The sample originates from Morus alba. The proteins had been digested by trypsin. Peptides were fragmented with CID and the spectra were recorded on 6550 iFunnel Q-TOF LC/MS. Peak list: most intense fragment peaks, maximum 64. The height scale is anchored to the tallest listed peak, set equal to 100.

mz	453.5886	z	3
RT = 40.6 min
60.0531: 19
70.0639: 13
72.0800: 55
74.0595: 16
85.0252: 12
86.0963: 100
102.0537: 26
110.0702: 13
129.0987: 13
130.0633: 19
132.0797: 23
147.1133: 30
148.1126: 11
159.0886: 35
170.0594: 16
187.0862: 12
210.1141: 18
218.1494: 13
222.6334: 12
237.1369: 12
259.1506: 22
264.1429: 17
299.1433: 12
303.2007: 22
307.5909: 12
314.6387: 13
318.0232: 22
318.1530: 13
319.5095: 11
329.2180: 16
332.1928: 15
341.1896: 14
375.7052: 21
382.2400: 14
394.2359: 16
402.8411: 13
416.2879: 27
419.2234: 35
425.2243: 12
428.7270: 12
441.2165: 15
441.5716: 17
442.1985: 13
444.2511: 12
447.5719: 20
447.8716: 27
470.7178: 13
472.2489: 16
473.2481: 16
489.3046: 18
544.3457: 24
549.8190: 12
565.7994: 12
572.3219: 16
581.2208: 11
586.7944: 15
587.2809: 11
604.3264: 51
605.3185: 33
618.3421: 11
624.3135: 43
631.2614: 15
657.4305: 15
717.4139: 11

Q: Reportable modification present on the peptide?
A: No, none to report.

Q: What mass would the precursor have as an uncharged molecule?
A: (m/z − 1.00728) × 3 = 1357.744 Da.

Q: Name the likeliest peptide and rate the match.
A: TRDVTELQIGVK
ID confidence: high

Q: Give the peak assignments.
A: 147.1133 -> y1, 74.0595 -> y1 2+, 303.2007 -> y3, 416.2879 -> y4, 544.3457 -> y5, 657.4305 -> y6, 329.2180 -> y6 2+, 472.2489 -> b4, 72.0800 -> V immonium, 86.0963 -> L/I immonium, 102.0537 -> E immonium